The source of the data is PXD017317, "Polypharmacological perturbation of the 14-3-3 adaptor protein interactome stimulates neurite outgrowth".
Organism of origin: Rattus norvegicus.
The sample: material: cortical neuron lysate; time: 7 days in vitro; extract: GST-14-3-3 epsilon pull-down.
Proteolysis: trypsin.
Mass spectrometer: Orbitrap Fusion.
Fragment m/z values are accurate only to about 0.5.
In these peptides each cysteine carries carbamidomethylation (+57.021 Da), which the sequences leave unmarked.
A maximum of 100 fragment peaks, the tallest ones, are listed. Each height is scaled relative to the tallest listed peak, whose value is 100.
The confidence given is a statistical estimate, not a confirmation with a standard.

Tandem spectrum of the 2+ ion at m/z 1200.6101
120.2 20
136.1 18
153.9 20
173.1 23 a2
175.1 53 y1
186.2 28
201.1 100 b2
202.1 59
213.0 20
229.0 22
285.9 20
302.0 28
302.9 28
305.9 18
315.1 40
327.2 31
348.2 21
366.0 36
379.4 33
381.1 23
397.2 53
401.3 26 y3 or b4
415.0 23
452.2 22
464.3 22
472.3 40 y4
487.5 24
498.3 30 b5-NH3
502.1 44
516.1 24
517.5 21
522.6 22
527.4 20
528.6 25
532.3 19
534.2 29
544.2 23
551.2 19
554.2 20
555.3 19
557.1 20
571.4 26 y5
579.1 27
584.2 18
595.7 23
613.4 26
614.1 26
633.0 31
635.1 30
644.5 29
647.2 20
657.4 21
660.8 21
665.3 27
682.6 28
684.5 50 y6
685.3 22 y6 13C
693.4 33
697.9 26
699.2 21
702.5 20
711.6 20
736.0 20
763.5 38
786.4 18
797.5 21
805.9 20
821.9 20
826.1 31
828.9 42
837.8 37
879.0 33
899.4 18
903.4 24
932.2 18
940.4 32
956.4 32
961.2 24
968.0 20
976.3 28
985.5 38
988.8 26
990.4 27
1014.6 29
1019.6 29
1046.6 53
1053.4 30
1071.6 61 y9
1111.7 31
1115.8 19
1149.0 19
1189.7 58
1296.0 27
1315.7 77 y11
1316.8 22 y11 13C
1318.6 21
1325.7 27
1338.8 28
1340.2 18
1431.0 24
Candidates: {"SLLSNVNIEDDEEEELVAIIR": 0.99}
Modified residues: none | Calculated mass: 2399.2068 Da | Mass error: -0.5 ppm | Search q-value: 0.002 | From protein: Calmodulin-regulated spectrin-associated protein 1 (Camsap1, D3Z8E6) | Position in protein: 547-567 | Species: Rattus norvegicus | Order not fixed by the main ion series: S1-L2, L3-D10, D11-E12, A18-I20